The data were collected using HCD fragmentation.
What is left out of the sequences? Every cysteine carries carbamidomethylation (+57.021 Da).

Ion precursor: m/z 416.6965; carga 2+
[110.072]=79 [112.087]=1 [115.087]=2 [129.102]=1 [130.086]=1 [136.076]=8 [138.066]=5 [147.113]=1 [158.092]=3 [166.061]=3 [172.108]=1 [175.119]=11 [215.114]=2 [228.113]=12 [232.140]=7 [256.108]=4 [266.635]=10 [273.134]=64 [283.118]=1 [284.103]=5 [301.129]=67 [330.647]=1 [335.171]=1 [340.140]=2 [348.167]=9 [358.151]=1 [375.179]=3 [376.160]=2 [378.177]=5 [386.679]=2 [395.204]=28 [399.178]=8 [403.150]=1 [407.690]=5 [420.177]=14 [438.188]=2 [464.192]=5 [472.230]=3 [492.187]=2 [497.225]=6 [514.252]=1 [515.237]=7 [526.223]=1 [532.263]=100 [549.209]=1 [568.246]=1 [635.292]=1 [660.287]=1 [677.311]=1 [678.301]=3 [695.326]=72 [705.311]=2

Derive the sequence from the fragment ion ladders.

The uncharged mass of the precursor at m/z 416.6965 (2+) is 831.378 Da.

y ladder, read from the C-terminal end, beginning with water plus a proton (19.018):
y1 175.119: +156.101 = R
y2 232.140: +57.021 = G
y3 395.204: +163.064 = Y
y4 532.263: +137.059 = H
y5 695.326: +163.063 = Y
MH+ - last y ion: 137.06 = H

The b-ion series, read from the N-terminus, with a start of 1.007 (one proton):
b2 301.129: +300.122 = possibly H + Y, or N + W (order not shown)
b3 438.188: +137.059 = H
Subtracting water and the last b ion from MH+: 376.19 = unidentified residues

The spectrum matches HYHYGR, whose calculated mass is 831.378 Da.

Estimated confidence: 0.99
Fragment annotation:
immonium H: 110.072
immonium R-NH3: 112.087
immonium Y: 136.076
y1-NH3: 158.092
y1: 175.119
y2-NH3: 215.114
y2: 232.140
y4²⁺: 266.635
a2: 273.134
b2-H2O: 283.118
b2: 301.129
y5²⁺: 348.167
internal HYG: 358.151
y3-NH3: 378.177
y3: 395.204
precursor-H2O²⁺: 407.690
b3-H2O: 420.177
b3: 438.188
internal YHY: 464.192
y4-H2O: 514.252
y4-NH3: 515.237
y4: 532.263
y5-NH3: 678.301
y5: 695.326